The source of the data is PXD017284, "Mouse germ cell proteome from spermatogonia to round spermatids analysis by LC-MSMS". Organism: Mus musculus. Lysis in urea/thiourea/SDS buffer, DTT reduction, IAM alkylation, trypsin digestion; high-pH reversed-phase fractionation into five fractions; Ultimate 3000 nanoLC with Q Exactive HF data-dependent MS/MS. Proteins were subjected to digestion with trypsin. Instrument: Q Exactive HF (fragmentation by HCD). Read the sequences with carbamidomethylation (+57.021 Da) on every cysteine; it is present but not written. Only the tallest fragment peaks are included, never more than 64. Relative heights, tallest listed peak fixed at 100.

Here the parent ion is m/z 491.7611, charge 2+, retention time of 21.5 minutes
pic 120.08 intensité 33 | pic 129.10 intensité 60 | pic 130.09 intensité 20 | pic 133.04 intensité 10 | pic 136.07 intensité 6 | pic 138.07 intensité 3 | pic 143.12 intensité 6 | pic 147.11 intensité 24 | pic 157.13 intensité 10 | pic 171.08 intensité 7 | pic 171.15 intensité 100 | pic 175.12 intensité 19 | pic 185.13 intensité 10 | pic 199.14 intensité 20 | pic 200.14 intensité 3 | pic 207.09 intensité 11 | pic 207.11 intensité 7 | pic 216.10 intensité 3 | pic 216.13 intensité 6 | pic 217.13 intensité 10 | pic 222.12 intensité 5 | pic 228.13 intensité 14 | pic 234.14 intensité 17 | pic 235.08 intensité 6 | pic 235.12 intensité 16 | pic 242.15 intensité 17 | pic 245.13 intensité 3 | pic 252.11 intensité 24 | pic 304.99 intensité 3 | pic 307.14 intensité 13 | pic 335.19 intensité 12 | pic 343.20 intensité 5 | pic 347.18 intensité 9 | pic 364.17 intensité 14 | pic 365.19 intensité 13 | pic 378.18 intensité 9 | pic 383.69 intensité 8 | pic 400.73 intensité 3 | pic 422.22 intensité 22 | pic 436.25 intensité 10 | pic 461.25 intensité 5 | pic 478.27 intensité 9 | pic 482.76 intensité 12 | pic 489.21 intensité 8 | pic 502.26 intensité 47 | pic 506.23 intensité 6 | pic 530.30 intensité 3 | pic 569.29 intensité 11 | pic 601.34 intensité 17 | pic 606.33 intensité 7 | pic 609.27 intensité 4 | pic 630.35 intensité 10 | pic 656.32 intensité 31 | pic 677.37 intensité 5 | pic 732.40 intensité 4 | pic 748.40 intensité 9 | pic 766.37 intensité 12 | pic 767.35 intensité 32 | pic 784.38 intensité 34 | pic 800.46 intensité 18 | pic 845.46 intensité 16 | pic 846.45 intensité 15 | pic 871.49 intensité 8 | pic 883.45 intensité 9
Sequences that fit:
- VVQSFSTSK (secure, 99%)
Molecular formula: C43H71N11O15
Calculated mass: 981.5131 Da
Intensity explained: 52%
Bonds covered: 8 of 8
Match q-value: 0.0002
Species: Mus musculus
Order taken from the database: none
Identified fragments: 147.11 (y1) | 234.14 (y2) | 335.19 (y3) | 422.22 (y4) | 569.29 (y5) | 656.32 (y6) | 784.38 (y7) | 883.45 (y8) | 199.14 (b2) | 129.10 (y1-H2O) | 130.09 (y1-NH3) | 216.13 (y2-H2O) | 766.37 (y7-H2O) | 767.35 (y7-NH3) | 383.69 (y7-H2O++) | 171.15 (a2) | 482.76 (parent-H2O++) | 200.14 (int VQ-CO) | 216.10 (int QS) | 228.13 (int VQ) | 120.08 (imm F)
Probable co-eluting peptide: HNLLQACK, 2+, precursor 492.26. Ions: 252.11 (b2) | 307.14 (y2) | 365.19 (b3) | 378.18 (y3) | 478.27 (b4) | 506.23 (y4) | 606.33 (b5) | 677.37 (b6) | 732.40 (y6) | 846.45 (y7)